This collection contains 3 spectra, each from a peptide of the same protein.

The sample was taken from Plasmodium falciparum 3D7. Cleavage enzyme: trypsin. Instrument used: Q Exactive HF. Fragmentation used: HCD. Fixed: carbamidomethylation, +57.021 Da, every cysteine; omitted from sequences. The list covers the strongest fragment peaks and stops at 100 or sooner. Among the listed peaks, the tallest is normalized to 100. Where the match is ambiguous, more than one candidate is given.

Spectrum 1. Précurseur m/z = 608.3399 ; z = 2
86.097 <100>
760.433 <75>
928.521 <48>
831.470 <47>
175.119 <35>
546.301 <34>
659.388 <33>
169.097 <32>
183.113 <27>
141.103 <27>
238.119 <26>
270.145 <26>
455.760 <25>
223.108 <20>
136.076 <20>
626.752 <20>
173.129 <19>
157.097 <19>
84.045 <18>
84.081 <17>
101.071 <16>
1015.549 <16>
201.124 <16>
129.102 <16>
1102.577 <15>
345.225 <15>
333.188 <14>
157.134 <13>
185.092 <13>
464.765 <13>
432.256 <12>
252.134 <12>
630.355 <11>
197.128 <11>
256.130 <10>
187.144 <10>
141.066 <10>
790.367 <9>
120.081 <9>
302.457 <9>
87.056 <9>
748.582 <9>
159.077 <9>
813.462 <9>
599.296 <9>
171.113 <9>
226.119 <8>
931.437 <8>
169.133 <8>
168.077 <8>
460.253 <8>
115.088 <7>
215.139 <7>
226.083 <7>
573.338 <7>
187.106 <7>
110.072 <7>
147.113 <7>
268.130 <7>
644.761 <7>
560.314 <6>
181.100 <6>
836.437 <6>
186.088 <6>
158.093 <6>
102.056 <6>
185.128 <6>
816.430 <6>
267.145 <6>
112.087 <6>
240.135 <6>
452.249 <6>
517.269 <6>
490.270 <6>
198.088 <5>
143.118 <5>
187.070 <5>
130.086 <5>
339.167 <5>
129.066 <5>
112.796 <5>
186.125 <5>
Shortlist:
* LSSPATLNSRVA, 0.99
Peaks accounted for:
  345.225 y3
  432.256 y4
  546.301 y5
  659.388 y6
  760.433 y7
  831.470 y8
  928.521 y9
  464.765 y9^2
  1015.549 y10
  201.124 b2
  171.113 y2-H2O
  813.462 y8-H2O
  455.760 y9-H2O^2
  183.113 b2-H2O
  270.145 b3-H2O
  173.129 a2
  141.103 internal PA-CO
  157.097 internal SP-CO
  169.097 internal PA
  185.092 internal SP
  187.144 internal TL-CO
  197.128 internal TL-H2O
  215.139 internal TL
  238.119 internal SPA-H2O
  256.130 internal SPA
  86.097 L/I immonium
  87.056 N immonium
  112.087 R-NH3 immonium

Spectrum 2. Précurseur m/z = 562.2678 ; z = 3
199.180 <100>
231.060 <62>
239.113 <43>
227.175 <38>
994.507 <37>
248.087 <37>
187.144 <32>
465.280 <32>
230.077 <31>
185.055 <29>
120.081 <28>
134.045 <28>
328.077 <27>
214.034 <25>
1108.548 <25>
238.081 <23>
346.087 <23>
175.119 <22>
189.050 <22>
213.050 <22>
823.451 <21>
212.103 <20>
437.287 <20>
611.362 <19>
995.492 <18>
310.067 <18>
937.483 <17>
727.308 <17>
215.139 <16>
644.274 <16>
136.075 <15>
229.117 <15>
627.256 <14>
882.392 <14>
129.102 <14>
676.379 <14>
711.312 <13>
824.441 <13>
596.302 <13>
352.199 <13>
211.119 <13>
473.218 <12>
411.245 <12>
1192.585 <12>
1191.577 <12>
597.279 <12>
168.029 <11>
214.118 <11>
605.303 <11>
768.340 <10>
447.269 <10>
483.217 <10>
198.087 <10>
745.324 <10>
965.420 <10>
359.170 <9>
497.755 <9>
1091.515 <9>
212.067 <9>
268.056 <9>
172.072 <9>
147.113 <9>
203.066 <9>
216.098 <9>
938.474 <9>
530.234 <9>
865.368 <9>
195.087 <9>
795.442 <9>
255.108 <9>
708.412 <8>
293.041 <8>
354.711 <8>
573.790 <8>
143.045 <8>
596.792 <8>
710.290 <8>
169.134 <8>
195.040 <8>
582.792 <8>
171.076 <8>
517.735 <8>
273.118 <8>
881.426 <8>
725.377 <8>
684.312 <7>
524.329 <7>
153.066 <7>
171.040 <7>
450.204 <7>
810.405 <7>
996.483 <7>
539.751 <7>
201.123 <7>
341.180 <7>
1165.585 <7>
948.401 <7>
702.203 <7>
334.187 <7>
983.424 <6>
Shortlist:
* IITHPNFNGNTLDND, 0.99
Peaks accounted for:
  134.045 y1
  248.087 y2
  227.175 b2
  465.280 b4
  676.379 b6
  823.451 b7
  937.483 b8
  994.507 b9
  497.755 b9^2
  1108.548 b10
  605.303 b11^2
  230.077 y2-H2O
  231.060 y2-NH3
  346.087 y3-NH3
  447.269 b4-H2O
  1091.515 b10-NH3
  1191.577 b11-H2O
  1192.585 b11-NH3
  596.302 b11-H2O^2
  596.792 b11-NH3^2
  199.180 a2
  437.287 a4
  255.108 internal GNT-H2O
  273.118 internal GNT
  334.187 internal ITH-H2O
  352.199 internal ITH
  359.170 internal PNF
  530.234 internal PNFNG
  644.274 internal PNFNGN
  120.081 F immonium

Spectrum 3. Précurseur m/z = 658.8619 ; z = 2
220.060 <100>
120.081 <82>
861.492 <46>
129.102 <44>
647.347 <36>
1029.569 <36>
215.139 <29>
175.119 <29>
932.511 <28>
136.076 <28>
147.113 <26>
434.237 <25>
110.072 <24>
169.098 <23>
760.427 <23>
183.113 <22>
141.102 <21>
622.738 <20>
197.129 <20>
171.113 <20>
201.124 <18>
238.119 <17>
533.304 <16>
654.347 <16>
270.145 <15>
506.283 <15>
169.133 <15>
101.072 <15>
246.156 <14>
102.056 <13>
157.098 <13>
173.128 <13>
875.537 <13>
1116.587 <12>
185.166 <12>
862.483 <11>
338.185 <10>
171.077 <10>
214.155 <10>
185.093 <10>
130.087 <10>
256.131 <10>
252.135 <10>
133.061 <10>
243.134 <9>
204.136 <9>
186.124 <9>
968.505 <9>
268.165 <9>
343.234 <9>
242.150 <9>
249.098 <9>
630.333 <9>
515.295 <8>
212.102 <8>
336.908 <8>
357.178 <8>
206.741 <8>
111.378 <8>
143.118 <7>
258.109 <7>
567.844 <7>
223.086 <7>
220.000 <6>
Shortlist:
* LSSPATLNSRVAT, 0.99
Peaks accounted for:
  533.304 y5
  647.347 y6
  760.427 y7
  861.492 y8
  932.511 y9
  1029.569 y10
  515.295 y10^2
  1116.587 y11
  201.124 b2
  102.056 y1-H2O
  630.333 y6-NH3
  506.283 y10-H2O^2
  183.113 b2-H2O
  270.145 b3-H2O
  173.128 a2
  238.119 internal SPA-H2O
  256.131 internal SPA
  357.178 internal SPAT

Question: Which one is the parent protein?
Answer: Trypsin (P00761, Sus scrofa).

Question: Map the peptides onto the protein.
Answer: IITHPNFNGNTLDND (78-92), LSSPATLNSRVA (98-109), LSSPATLNSRVAT (98-110).

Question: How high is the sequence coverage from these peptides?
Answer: That is 28 of 231 residues, so 12%.